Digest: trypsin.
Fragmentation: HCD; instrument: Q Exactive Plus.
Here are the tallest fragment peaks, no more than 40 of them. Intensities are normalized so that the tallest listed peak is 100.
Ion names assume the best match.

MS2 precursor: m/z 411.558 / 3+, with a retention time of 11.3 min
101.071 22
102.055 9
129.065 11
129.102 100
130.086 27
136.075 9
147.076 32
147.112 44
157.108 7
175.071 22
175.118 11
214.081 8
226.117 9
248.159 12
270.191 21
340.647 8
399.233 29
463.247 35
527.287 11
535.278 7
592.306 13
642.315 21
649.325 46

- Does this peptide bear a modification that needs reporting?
  No, there is none to report.

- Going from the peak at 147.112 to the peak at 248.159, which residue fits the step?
  The match is threonine (T): gap 101.047, residue mass 101.048.

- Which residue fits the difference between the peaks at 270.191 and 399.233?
  Spacing 129.042 -> glutamate (E), residue mass 129.043.

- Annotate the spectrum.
  147.112 = y1 +K; 248.159 = y2 +T; 463.247 = y4 +SQ; 270.191 = b2 +RL; 399.233 = b3 +E; 527.287 = b4 +Q; 642.315 = b5 +D; 129.102 = y1-18; 130.086 = y1-17; 101.071 = imm Q; 102.055 = imm E

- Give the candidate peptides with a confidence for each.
  1. RLEQDKSQTK: 99%

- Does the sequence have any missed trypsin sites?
  The count is 2, after R1 and K6.